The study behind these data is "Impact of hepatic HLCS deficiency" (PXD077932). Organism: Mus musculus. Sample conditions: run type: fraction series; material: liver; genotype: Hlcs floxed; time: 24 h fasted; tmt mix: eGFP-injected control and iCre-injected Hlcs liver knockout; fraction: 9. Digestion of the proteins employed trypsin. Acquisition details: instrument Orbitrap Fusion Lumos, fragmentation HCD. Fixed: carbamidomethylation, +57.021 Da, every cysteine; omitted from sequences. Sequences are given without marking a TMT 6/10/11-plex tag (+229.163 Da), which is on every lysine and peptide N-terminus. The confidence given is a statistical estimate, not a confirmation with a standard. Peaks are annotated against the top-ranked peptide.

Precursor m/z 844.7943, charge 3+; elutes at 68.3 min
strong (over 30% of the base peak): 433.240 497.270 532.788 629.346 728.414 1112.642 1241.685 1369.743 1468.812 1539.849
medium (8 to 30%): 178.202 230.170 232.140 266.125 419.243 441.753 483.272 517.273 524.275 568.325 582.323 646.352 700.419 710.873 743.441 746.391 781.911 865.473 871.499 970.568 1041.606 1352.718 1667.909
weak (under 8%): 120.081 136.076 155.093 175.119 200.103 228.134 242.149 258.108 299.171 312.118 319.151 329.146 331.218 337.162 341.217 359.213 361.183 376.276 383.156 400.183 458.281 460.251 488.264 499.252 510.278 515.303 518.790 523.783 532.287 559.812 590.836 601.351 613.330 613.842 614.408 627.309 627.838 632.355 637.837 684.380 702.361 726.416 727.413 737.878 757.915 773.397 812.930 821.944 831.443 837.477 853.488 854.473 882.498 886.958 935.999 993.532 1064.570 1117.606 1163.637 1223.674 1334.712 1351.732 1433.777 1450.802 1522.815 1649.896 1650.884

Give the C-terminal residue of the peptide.
It is arginine (R).

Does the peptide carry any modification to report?
No, none.

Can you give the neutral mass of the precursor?
2531.361 Da, obtained as 3 × (m/z − 1.00728).

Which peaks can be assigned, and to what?
b5 = 728.414, b7^2 = 497.270, b4 = 629.346, b8^2 = 532.788, y13 = 1369.743, y12 = 1241.685, y11 = 1112.642, b6^2 = 433.240, y14 = 1468.812, y15 = 1539.849, y10 = 1041.606, b6 = 865.473, a5 = 700.419, y9 = 970.568, y8 = 871.499, b9^2 = 582.323, y13-NH3 = 1352.718, y5 = 517.273, b11^2 = 710.873, b12^2 = 746.391, y2 = 232.140, y7 = 743.441, y16 = 1667.909, b13^2 = 781.911, b10^2 = 646.352, int HQ = 266.125, b8-NH3^2 = 524.275, tag ion = 230.170, b7 = 993.532, a6 = 837.477, a4 = 601.351, y8-NH3 = 854.473, y13-H2O = 1351.732, b1 = 359.213, b8 = 1064.570, b3 = 515.303, y12-H2O = 1223.674, y16-NH3 = 1650.884, b2 = 458.281, int QAV = 299.171, b9 = 1163.637, y1 = 175.119, int QEA = 329.146, b11-NH3^2 = 702.361, b10-NH3^2 = 637.837, b12-NH3^2 = 737.878, int QE = 258.108, int VQ = 228.134, y8-H2O = 853.488, y3 = 361.183, b14^2 = 831.443, y4 = 460.251, y15-NH3 = 1522.815, a1 = 331.218, b8-H2O^2 = 523.783, b13-NH3^2 = 773.397, y6-NH3 = 613.330, int QEAA = 400.183, int QA = 200.103, y14-H2O = 1450.802, int HQA = 337.162, y16-H2O = 1649.896, int QL = 242.149, b7-H2O^2 = 488.264, int VQL = 341.217, y7-NH3 = 726.416, b15-NH3^2 = 886.958

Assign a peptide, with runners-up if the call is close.
EVGNVHQAVQEAAVQLLGVEGR
Assignment confidence: 99%
Other possibilities: nothing close

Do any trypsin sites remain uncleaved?
No.

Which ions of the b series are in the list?
b1, b2, b3, b4, b5, b6, b7, b8, b9, b10, b11, b12, b13 and b14.

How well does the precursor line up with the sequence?
The theoretical m/z is 844.7959, which gives an error of -1.9 ppm.